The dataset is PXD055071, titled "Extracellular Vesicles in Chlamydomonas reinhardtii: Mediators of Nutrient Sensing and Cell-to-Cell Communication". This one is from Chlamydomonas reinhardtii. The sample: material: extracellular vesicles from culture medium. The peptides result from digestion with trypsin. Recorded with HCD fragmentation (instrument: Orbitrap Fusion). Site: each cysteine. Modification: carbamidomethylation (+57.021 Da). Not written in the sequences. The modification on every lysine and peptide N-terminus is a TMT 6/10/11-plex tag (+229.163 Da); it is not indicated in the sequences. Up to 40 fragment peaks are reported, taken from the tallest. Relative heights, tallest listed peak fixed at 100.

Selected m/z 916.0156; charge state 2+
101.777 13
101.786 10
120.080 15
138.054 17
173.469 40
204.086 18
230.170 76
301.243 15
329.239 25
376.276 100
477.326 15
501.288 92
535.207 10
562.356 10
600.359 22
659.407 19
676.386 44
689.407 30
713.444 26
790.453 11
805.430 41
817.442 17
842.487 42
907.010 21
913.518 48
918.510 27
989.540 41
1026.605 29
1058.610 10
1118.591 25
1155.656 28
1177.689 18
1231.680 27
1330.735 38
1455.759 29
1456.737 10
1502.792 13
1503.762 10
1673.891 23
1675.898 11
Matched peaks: 376.276 -> y1 +K, 676.386 -> y5, 805.430 -> y6 +E, 918.510 -> y7 +I, 989.540 -> y8 +A, 1118.591 -> y9 +E, 1231.680 -> y10 +L, 1330.735 -> y11 +V, 1502.792 -> y13 +GD, 329.239 -> b1 +V, 501.288 -> b3 +GD, 600.359 -> b4 +V, 713.444 -> b5 +L, 842.487 -> b6 +E, 913.518 -> b7 +A, 1026.605 -> b8 +I, 1155.656 -> b9 +E, 1455.759 -> b13, 301.243 -> a1, 907.010 -> parent-H2O 2+, 230.170 -> whole tag
Best candidate: VGDVLEAIEGGADK, 99%
Modifications: only the fixed ones
Formula: C74[13C]8H137N17[15N]2O27
Calculated mass: 1830.0140 Da
Precursor mass error: +1.4 ppm
Share of listed intensity explained: 73%
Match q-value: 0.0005
Protein: Uncharacterized protein (CHLRE_13g567600v5, A8HRZ4)
Protein's organism: Chlamydomonas reinhardtii
Precursor neutral mass: 1830.017 Da
Order not shown by the fragments: G2-D3, G10-D13